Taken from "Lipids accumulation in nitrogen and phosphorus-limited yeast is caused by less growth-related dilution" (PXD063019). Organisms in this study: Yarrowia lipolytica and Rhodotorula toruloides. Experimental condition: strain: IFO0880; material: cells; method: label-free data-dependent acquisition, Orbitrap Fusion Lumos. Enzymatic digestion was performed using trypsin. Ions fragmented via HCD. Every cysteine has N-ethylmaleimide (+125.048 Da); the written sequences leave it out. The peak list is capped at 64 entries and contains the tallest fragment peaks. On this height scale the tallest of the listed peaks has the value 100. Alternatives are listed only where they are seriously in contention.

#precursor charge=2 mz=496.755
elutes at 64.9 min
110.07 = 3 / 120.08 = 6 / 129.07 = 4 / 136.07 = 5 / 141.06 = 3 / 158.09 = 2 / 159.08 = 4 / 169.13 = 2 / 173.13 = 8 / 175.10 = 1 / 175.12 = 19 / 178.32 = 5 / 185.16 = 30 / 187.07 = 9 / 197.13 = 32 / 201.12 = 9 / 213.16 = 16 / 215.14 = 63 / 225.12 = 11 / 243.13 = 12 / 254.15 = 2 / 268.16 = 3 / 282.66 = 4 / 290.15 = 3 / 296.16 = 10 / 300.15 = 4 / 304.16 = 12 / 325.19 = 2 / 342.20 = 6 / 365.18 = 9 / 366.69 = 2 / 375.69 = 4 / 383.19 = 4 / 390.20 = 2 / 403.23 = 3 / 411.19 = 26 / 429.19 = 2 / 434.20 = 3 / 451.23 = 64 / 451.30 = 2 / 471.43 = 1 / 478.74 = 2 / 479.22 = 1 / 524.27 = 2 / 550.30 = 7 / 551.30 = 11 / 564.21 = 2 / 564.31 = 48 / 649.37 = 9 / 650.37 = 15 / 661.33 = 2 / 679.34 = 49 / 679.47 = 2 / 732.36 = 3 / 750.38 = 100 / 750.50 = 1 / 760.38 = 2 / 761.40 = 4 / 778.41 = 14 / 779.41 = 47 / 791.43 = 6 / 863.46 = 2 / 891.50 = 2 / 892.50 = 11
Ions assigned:
175.12  y_1 +R
304.16  y_2 +E
451.23  y_3 +F
564.31  y_4 +I
282.66  y_4++
679.34  y_5 +D
750.38  y_6 +A
375.69  y_6++
863.46  y_7 +I
243.13  b_2 +EI
429.19  b_4 +AD
158.09  y_1-NH3
434.20  y_3-NH3
661.33  y_5-H2O
732.36  y_6-H2O
366.69  y_6-H2O++
225.12  b_2-H2O
296.16  b_3-H2O
411.19  b_4-H2O
524.27  b_5-H2O
215.14  a_2
159.08  int(AD-CO)
187.07  int(AD)
300.15  int(IAD)
390.20  int(IFE)
120.08  Imm-F
Best candidate: EIADIFER
Confidence: confident
Modified residues: none
Molecular formula: C44H69N11O15
Share of listed intensity explained: 61%
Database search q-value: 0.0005
Measured neutral mass: 991.495 Da
Order taken from the database: none